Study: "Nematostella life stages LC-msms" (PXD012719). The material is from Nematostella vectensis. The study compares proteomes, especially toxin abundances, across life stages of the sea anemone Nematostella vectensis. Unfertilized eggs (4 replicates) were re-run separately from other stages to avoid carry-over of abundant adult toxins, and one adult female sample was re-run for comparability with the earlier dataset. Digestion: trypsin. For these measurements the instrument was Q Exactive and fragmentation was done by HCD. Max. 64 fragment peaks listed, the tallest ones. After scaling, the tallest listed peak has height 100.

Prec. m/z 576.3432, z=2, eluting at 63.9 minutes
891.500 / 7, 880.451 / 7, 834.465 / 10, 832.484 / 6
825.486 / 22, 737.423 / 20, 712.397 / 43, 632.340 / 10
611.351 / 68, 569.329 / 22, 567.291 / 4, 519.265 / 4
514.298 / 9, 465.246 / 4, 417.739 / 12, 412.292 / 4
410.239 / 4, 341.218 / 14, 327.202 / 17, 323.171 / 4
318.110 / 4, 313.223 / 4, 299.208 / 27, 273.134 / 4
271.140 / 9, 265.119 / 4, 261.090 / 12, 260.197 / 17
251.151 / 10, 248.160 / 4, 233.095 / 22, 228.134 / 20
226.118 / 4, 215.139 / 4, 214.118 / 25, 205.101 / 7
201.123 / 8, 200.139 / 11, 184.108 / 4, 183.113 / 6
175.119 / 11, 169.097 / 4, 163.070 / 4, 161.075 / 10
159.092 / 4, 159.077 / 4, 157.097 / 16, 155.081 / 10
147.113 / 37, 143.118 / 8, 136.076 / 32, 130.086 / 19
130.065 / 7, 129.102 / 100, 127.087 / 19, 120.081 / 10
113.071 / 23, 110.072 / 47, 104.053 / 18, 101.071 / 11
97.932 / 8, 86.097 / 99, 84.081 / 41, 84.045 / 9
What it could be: {"VGGLLTPPQAAK": "near certain"}
Mods: none
Calculated monoisotopic mass: 1150.6710 Da
Precursor error: +0.7 ppm
Intensity explained: 59%
Cleavages seen: 7 of 11
Source protein: Calcium load-activated calcium channel (NEMVEDRAFT_v1g179997, A7RN03)
Organism: Nematostella vectensis
Neutral mass: 1150.672 Da
Residues whose order the peaks leave open: V1-G2, P8-A11
Annotation: 147.113 -> y1, 514.298 -> y5, 611.351 -> y6, 712.397 -> y7, 825.486 -> y8, 157.097 -> b2, 214.118 -> b3, 327.202 -> b4, 130.086 -> y1-NH3, 200.139 -> y2-H2O, 201.123 -> y2-NH3, 129.102 -> a2, 299.208 -> a4, 215.139 -> int. LT, 226.118 -> int. PQ, 228.134 -> int. GGL, 271.140 -> int. QAA, 323.171 -> int. PPQ, 341.218 -> int. GGLL, 465.246 -> int. PPQAA, 84.045 -> imm Q-NH3, 84.081 -> imm K-NH3, 86.097 -> imm L/I, 101.071 -> imm Q